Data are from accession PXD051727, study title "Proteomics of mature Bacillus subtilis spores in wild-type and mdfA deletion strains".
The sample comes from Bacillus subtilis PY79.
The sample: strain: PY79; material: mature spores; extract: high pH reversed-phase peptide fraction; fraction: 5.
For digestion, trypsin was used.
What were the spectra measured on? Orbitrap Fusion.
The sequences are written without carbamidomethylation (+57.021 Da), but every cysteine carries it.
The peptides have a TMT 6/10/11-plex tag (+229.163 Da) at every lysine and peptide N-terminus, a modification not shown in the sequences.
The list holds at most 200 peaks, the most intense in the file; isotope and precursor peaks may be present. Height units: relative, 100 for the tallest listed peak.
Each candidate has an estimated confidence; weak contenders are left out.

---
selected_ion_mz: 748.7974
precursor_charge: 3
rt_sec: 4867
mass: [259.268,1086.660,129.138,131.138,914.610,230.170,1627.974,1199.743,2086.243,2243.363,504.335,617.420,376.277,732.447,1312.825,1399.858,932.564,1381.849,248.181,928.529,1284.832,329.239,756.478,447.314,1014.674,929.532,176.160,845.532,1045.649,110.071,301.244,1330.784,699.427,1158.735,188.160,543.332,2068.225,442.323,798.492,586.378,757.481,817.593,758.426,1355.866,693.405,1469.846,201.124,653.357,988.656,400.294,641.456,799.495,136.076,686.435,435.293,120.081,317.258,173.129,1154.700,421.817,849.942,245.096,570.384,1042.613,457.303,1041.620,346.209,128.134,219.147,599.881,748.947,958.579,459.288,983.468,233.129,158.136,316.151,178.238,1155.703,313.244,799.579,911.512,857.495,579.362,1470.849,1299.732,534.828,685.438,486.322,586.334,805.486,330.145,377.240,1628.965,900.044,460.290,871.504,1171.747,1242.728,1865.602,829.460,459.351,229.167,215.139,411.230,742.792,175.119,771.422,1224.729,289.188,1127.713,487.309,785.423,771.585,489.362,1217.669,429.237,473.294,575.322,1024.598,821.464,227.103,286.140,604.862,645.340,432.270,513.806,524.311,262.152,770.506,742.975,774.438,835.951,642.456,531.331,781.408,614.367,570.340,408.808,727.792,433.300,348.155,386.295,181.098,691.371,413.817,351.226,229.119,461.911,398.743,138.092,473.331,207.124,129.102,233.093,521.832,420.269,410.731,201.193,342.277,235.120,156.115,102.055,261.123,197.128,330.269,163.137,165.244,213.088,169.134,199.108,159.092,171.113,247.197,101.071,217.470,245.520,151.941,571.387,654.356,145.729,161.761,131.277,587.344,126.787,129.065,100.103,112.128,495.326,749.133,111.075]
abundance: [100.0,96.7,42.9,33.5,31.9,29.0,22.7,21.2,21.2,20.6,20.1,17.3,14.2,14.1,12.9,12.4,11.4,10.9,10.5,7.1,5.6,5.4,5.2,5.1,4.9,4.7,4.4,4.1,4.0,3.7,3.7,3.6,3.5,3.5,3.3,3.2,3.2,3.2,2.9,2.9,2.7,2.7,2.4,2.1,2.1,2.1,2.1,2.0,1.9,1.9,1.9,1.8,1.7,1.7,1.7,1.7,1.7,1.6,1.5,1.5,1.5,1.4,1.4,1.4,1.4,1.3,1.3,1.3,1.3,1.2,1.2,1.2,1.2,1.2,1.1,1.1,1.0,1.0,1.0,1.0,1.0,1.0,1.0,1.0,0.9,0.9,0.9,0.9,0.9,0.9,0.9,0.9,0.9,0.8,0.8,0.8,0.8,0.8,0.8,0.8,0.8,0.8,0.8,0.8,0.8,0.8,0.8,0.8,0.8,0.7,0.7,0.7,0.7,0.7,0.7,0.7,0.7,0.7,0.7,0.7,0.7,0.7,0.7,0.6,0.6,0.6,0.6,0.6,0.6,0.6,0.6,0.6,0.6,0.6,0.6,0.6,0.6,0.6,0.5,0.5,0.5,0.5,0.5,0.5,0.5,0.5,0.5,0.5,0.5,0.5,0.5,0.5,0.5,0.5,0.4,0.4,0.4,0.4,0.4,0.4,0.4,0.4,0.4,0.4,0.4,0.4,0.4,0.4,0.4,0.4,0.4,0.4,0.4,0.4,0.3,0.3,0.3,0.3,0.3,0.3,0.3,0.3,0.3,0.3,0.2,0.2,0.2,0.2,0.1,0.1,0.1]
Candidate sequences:
  VLKDGDIISIDIGAK, probability 0.99
Modified residues: only the fixed ones | Elemental formula: C93[13C]12H181N20[15N]3O29 | Calculated monoisotopic mass: 2243.3709 Da | Precursor mass error: -0.2 ppm | Observed mass: 2243.370 Da
Fragment assignments: internal GA-CO 101.07, reporter 128.13, internal GA 129.07, reporter 129.14, reporter 131.14, internal IG 171.11, internal IS-CO 173.13, internal IS 201.12, internal DI 229.12, intact tag 230.17, internal GDI 286.14, a1 301.24, internal SID 316.15, b1 329.24, y1 376.28, b3^2 400.29, internal DIIS 429.24, b2 442.32, y2 447.31, internal KD 473.29, b5^2 486.32, y3-NH3 487.31, y3 504.34, b6-H2O^2 534.83, internal LKD 586.38, y4 617.42, internal KDGD 645.34, y5 732.45, precursor-H2O^3 742.79, a3 771.59, b3 799.58, b11-H2O^2 805.49, y6 845.53, b4 914.61, y7 932.56, y14^2 958.58, y8 1045.65, b6 1086.66, y9 1158.74, a7 1171.75, b7 1199.74, a8 1284.83, b8 1312.83, y11 1330.78, b9-H2O 1381.85, b9 1399.86, b11 1627.97, b11 M+1 1628.97